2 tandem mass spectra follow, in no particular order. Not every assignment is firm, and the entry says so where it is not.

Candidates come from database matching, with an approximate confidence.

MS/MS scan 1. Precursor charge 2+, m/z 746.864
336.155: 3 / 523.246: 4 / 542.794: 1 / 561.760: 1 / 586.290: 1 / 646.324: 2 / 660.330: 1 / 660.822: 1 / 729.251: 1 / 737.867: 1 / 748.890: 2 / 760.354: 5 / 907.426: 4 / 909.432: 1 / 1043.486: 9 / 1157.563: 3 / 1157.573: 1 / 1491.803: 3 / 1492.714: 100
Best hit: TAYLHFNEN(+0.98)VQR [low, 45%] / TAYLHFNENVQ(+0.98)R [very low, 35%] / TAYLHFN(+0.98)ENVQR [very low, 5%]
Localization is not certain.
Peaks accounted for for the first candidate: b3 (336.155); b5 (586.290); y5 (646.324); y10²⁺ (660.822); precursor-H2O²⁺ (737.867); y6 (760.354); y7 (907.426); y9 (1157.573); precursor (1492.714)

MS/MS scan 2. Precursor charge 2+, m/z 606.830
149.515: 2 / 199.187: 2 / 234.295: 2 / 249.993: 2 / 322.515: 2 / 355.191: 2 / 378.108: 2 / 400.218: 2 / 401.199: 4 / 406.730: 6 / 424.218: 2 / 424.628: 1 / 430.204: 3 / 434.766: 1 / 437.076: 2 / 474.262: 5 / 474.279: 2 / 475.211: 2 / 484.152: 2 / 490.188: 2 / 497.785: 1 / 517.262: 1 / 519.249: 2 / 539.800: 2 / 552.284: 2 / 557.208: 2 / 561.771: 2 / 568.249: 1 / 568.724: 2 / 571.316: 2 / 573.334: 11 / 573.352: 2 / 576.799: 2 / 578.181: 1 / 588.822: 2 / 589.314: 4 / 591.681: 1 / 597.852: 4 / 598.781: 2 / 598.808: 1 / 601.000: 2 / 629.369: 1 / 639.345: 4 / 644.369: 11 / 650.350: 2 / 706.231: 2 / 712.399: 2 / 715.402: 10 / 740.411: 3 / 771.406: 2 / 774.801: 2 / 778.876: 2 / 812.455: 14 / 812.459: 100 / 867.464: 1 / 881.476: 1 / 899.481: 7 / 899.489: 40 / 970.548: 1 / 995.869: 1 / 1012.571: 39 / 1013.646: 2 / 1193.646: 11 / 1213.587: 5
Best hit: AQ(+0.98)LSPAAVEIGR [high, 85%] / AQLSPAAVEIGR via the M+1 peak [very low, 15%]
Either deamidation, or the instrument picked a heavier isotope.
Peaks accounted for for the first candidate: b4 (401.199); y8²⁺ (406.730); y4 (474.262); y10-H2O²⁺ (497.785); y11²⁺ (571.316); y5 (573.334); y6 (644.369); y7 (715.402); y8 (812.459); y9-H2O (881.476); y9 (899.489); y10 (1012.571)

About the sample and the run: enzyme=trypsin. The instrument in this experiment was timsTOF Pro; ions were fragmented by CID.